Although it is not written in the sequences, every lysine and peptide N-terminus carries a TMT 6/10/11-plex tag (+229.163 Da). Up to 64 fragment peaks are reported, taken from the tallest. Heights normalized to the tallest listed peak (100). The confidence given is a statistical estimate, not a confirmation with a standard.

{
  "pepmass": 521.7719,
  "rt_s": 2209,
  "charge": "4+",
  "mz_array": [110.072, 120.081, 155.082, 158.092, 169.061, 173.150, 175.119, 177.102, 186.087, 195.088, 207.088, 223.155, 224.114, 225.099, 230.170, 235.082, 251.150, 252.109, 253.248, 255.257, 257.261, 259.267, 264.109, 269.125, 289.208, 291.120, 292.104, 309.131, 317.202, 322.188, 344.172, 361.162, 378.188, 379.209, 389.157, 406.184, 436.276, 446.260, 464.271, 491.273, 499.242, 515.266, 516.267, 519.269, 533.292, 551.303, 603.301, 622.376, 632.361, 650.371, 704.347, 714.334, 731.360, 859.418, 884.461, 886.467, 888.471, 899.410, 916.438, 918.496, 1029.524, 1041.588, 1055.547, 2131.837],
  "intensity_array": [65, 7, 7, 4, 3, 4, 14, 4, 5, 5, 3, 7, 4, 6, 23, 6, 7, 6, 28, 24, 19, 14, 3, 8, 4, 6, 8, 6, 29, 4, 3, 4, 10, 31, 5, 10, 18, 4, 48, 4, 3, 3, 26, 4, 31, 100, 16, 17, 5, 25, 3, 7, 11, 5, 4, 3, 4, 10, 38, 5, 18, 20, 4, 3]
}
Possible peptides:
- SFSVPGNHLGQQSHGFR (near certain)
Modified residues: only the fixed ones
Formula: C89[13C]4H139N28[15N]O26
Calculated mass: 2083.0551 Da
Protein's organism: Pisum sativum
Stretches of unproven order: P5-N7
Explained peaks: imm. H at 110.072 | imm. F at 120.081 | int PG at 155.082 | y(1)-NH3+ at 158.092 | y(1)+ at 175.119 | int GQ at 186.087 | int HG at 195.088 | int SH-H2O at 207.088 | int HL-CO at 223.155 | int NH-CO at 224.114 | int SH at 225.099 | intact tag at 230.170 | int HL at 251.150 | int NH at 252.109 | int PGN at 269.125 | a(1)+ at 289.208 | int GNH at 309.131 | b(1)+ at 317.202 | y(2)+ at 322.188 | y(3)+ at 379.209 | int PGNH at 406.184 | a(2)+ at 436.276 | b(2)-H2O+ at 446.260 | b(2)+ at 464.271 | y(4)-NH3+ at 499.242 | y(9)++ at 515.266 | y(4)+ at 516.267 | b(8)-H2O++ at 519.269 | b(3)-H2O+ at 533.292 | b(3)+ at 551.303 | y(5)+ at 603.301 | a(4)+ at 622.376 | b(4)-H2O+ at 632.361 | b(4)+ at 650.371 | y(6)-NH3+ at 714.334 | y(6)+ at 731.360 | y(7)+ at 859.418 | y(8)-NH3+ at 899.410 | y(8)+ at 916.438 | b(7)+ at 918.496 | y(9)+ at 1029.524 | b(8)+ at 1055.547

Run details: The sample is from Lathyrus oleraceus subsp. oleraceus. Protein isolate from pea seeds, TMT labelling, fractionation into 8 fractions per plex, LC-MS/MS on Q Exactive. Experimental condition: material: seed protein isolate. Proteins were cut into peptides with trypsin. These spectra were measured on Q Exactive.